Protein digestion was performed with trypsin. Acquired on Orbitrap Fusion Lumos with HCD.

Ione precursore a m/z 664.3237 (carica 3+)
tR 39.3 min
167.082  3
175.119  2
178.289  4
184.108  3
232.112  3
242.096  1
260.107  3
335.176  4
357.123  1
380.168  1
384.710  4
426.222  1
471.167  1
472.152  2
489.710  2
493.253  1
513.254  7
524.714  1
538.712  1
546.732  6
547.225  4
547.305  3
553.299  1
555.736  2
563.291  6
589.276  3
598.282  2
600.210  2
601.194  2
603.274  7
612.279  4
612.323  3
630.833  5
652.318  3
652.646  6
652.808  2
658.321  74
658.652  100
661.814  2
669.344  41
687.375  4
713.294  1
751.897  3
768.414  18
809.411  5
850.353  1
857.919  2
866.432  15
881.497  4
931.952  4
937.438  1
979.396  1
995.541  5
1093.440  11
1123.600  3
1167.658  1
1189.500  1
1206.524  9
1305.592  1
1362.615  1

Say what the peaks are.
| m/z | ion |
|---|---|
| 175.12 | y1 +R |
| 426.22 | y3 +NH |
| 513.25 | y4 +S |
| 612.32 | y5 +V |
| 669.34 | y6 +G |
| 335.18 | y6^2+ |
| 768.41 | y7 +V |
| 384.71 | y7^2+ |
| 881.50 | y8 +L |
| 995.54 | y9 +N |
| 1123.60 | y10 +Q |
| 630.83 | y11^2+ +H |
| 687.38 | y12^2+ +I |
| 751.90 | y13^2+ +E |
| 809.41 | y14^2+ +D |
| 866.43 | y15^2+ +N |
| 931.95 | y16^2+ +M |
| 260.11 | b2 +QM |
| 555.74 | b9^2+ |
| 612.28 | b10^2+ +L |
| 661.81 | b11^2+ +V |
| 652.32 | y6-NH3 |
| 553.30 | y10-H2O^2+ |
| 857.92 | y15-NH3^2+ |
| 242.10 | b2-H2O |
| 357.12 | b3-NH3 |
| 471.17 | b4-H2O |
| 472.15 | b4-NH3 |
| 600.21 | b5-H2O |
| 601.19 | b5-NH3 |
| 713.29 | b6-H2O |
| 850.35 | b7-H2O |
| 979.40 | b8-NH3 |
| 489.71 | b8-H2O^2+ |
| 1093.44 | b9-NH3 |
| 546.73 | b9-H2O^2+ |
| 547.23 | b9-NH3^2+ |
| 1206.52 | b10-NH3 |
| 603.27 | b10-H2O^2+ |
| 1305.59 | b11-NH3 |
| 652.81 | b11-H2O^2+ |
| 1362.62 | b12-NH3 |
| 232.11 | a2 |
| 658.32 | parent-H2O^3+ |
| 658.65 | parent-NH3^3+ |
| 380.17 | int HQN |
| 493.25 | int IHQN |

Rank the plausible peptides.
#1 QMNDEIHQNLVGVSNHR [very strong, 99%]

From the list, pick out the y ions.
y1, y3, y4, y5, y6, y7, y8, y9, y10, y11, y12, y13, y14, y15 and y16.

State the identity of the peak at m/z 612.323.
For m/z 612.323, the assignment is y5: the last 5 residues (VSNHR), charge 1+.